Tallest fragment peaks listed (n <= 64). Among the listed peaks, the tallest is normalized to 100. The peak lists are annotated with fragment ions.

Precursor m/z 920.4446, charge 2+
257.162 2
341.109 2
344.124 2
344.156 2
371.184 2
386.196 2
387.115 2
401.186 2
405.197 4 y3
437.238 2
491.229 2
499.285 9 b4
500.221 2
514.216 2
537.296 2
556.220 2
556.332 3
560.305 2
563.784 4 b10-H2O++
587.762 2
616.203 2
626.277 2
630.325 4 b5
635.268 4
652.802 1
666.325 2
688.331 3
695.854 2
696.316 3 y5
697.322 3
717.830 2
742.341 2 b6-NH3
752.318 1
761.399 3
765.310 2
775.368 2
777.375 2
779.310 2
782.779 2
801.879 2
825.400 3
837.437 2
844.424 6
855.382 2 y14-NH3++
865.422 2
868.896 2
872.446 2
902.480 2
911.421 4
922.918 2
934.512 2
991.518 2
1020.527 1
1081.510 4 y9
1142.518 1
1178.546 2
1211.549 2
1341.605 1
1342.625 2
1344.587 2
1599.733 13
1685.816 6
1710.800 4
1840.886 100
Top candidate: LQKEMEGLSQQYEEK
Confidence: 90%
Intensity explained: 12%
Bond coverage: 5 of 14
From protein: Myosin-11 (Myh11, O08638)
Organism: Mus musculus

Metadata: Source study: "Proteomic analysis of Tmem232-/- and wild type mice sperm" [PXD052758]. Taxon: Mus musculus. Recorded for this sample: material: sperm from caudal epididymis; time: 8 weeks old; multiplexed genotypes: Tmem232 knockout and wild type. Protein cleavage by trypsin. Instrument = timsTOF Pro. Note that fragments of known charge are reported as if singly charged.